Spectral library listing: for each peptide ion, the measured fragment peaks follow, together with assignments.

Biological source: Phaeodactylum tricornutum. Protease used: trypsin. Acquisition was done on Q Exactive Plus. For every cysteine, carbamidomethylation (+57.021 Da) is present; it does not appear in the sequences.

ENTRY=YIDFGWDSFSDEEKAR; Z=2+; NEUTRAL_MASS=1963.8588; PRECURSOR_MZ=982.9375
M/Z & rel_int & annotation \\
136.076 & 95 & immonium Y \\
159.091 & 36 & immonium W \\
175.119 & 26 & y1 \\
201.123 & 4 & int(ID-CO) \\
216.114 & 5 &  \\
229.118 & 5 & int(ID) \\
235.107 & 18 & int(SF) \\
244.111 & 7 &  \\
246.127 & 15 &  \\
246.156 & 12 & y2 \\
249.159 & 100 & a2 \\
263.102 & 13 & int(DF) \\
274.120 & 5 & int(WD-CO) \\
277.154 & 32 & b2 \\
301.113 & 5 &  \\
302.114 & 5 & int(WD) \\
320.124 & 17 & int(DFG) \\
359.134 & 7 & int(GWD) \\
369.179 & 3 &  \\
374.250 & 14 & y3 \\
390.216 & 4 &  \\
391.176 & 5 & int(FGW) \\
392.181 & 64 & b3 \\
412.145 & 4 &  \\
455.192 & 5 &  \\
478.207 & 4 &  \\
483.187 & 6 &  \\
503.294 & 14 & y4 \\
506.203 & 14 & int(DFGW) \\
511.256 & 5 &  \\
592.266 & 4 & y10++ \\
596.269 & 6 & b5 \\
621.230 & 4 &  \\
632.336 & 40 & y5 \\
645.371 & 6 &  \\
669.268 & 4 &  \\
676.790 & 4 & y11-NH3++ \\
683.425 & 7 &  \\
685.303 & 7 & y11++ \\
713.815 & 13 & y12++ \\
747.363 & 10 & y6 \\
754.359 & 5 &  \\
758.445 & 4 &  \\
787.351 & 10 & y13++ \\
787.849 & 12 & y13++ isotope \\
796.499 & 4 &  \\
834.394 & 35 & y7 \\
844.858 & 8 & y14++ \\
965.427 & 4 &  \\
974.439 & 4 &  \\
1050.489 & 4 & y9-H2O \\
1051.485 & 4 & y9-H2O isotope \\
1068.496 & 74 & y9 \\
1112.605 & 5 &  \\
1165.503 & 7 & y10-H2O \\
1166.500 & 7 & y10-NH3 \\
1183.522 & 77 & y10 \\
1259.666 & 5 &  \\
1369.604 & 33 & y11 \\
1408.624 & 6 & y12-H2O \\
1426.619 & 63 & y12 \\
1573.698 & 20 & y13 \\
1671.699 & 5 & y14-NH3 \\
1688.722 & 32 & y14 \\
Est. probability: 99%

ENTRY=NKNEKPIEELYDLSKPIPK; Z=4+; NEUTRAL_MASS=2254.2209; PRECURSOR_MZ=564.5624
M/Z & rel_int & annotation \\
157.133 & 8 &  \\
171.112 & 8 &  \\
175.118 & 27 &  \\
183.148 & 53 &  \\
184.107 & 9 &  \\
185.165 & 7 &  \\
191.117 & 7 &  \\
197.127 & 7 &  \\
198.123 & 13 &  \\
200.138 & 7 &  \\
201.123 & 15 &  \\
207.111 & 9 &  \\
209.091 & 25 &  \\
211.143 & 17 &  \\
215.138 & 14 &  \\
216.098 & 8 &  \\
216.133 & 18 &  \\
226.118 & 18 & b2-NH3 \\
226.154 & 23 & y2-H2O \\
228.133 & 9 &  \\
240.134 & 10 &  \\
243.138 & 7 &  \\
244.093 & 8 &  \\
244.165 & 100 & y2 \\
246.155 & 8 &  \\
258.144 & 7 &  \\
259.091 & 13 &  \\
279.097 & 10 &  \\
288.202 & 9 &  \\
322.186 & 22 &  \\
339.237 & 10 & y3-H2O \\
340.189 & 7 &  \\
356.118 & 9 &  \\
372.178 & 12 & int(IEE) \\
391.760 & 8 & y7++ \\
392.180 & 8 & int(LYD) \\
454.302 & 29 & y4 \\
469.225 & 15 & int(PIEE) \\
486.230 & 12 & b4 \\
541.776 & 8 & b9++ \\
546.294 & 7 &  \\
572.280 & 19 &  \\
582.393 & 9 & y5 \\
584.322 & 7 &  \\
597.307 & 7 &  \\
598.317 & 12 & b10++ \\
614.325 & 9 & b5 \\
643.318 & 59 &  \\
669.428 & 25 & y6 \\
716.378 & 13 & y12++ \\
737.363 & 11 & b12++ \\
756.400 & 17 &  \\
782.509 & 10 & y7 \\
799.474 & 7 &  \\
840.413 & 7 &  \\
860.401 & 8 &  \\
870.441 & 9 &  \\
886.478 & 7 &  \\
897.540 & 19 & y8 \\
900.531 & 9 &  \\
927.465 & 7 &  \\
953.490 & 8 & b8 \\
1060.599 & 13 & y9 \\
1082.544 & 7 & b9 \\
Est. probability: 99%